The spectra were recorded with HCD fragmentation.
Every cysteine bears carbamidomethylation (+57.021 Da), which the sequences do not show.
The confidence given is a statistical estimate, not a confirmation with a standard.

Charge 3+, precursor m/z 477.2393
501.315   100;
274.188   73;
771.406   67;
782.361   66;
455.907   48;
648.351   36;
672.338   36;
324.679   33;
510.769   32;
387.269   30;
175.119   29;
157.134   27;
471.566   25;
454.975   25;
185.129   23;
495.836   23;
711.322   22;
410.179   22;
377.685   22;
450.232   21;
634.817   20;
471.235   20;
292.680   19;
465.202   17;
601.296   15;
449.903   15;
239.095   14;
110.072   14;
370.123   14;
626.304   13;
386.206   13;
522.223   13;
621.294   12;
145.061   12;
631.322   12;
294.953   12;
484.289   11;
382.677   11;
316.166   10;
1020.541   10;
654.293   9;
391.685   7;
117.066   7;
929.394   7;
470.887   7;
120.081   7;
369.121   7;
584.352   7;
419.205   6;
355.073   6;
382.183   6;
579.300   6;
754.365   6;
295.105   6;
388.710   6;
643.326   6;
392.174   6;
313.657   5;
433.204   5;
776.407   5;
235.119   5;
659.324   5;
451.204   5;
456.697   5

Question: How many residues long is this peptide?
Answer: 13 amino acid residues.

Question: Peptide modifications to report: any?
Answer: Yes. On the peptide: oxidation on M9.

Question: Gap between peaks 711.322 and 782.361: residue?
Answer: Peak-to-peak difference 71.039; matches alanine (A), residue mass 71.037.

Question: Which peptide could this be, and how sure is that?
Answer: GSQHPFGAM[Oxidation]NIVR (near certain)

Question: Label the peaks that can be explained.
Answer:
ion	m/z
y1	175.12
y2	274.19
y3	387.27
y4	501.32
y5	648.35
y5^2+	324.68
y7	776.41
y7^2+	388.71
y9	1020.54
y9^2+	510.77
y10^2+	579.30
y11^2+	643.33
b2	145.06
b4	410.18
b6	654.29
b7	711.32
b8	782.36
b8^2+	391.69
b9	929.39
b9^2+	465.20
b10^2+	522.22
y4-NH3	484.29
y5-CH4SO	584.35
y5-NH3	631.32
y5-CH4SO^2+	292.68
y5-NH3^2+	316.17
y11-NH3^2+	634.82
b4-H2O	392.17
b8-H2O^2+	382.68
a2	117.07
a4	382.18
a6	626.30
a8	754.37
precursor-CH4SO^3+	455.91
precursor-H2O^3+	471.24
precursor-NH3^3+	471.57
int. HP	235.12
Imm-H	110.07
Imm-F	120.08

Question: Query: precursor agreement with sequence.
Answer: Theory gives m/z 477.2383; the error is then +2.0 ppm.

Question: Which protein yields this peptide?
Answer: Protein Hikeshi (HIKESHI, Q53FT3), residues 92 to 104.

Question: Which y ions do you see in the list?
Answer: y1, y2, y3, y4, y5, y7, y9, y10 and y11.

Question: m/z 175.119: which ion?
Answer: At m/z 175.119: y1, corresponding to the last residue (R), charge 1+.